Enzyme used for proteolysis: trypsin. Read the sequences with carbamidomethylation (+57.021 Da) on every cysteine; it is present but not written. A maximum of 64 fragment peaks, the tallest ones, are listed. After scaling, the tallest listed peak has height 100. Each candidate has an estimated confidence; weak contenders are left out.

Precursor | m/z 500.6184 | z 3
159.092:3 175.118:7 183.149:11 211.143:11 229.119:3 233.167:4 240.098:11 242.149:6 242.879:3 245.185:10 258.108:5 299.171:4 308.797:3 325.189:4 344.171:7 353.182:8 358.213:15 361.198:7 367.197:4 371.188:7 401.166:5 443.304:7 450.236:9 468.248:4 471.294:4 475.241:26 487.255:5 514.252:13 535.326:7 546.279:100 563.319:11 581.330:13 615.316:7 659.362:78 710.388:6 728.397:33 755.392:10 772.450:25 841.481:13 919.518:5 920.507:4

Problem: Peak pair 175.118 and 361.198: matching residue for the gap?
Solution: Measured gap 186.080 versus residue mass 186.079: a match to tryptophan (W).

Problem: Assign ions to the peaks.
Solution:
175.118	y1 +R
361.198	y2 +W
475.241	y3 +N
546.279	y4 +A
659.362	y5 +I
772.450	y6 +I
919.518	y7 +F
258.108	b2 +EQ
371.188	b3 +L
468.248	b4 +P
581.330	b5 +L
728.397	b6 +F
841.481	b7 +I
344.171	y2-NH3
240.098	b2-H2O
353.182	b3-H2O
450.236	b4-H2O
563.319	b5-H2O
710.388	b6-H2O
183.149	int. LP-CO
211.143	int. LP
242.149	int. QL
299.171	int. IAN
358.213	int. PLF
471.294	int. LPLF
159.092	imm(W)

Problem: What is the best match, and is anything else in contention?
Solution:
  EQLPLFIIANWR: firm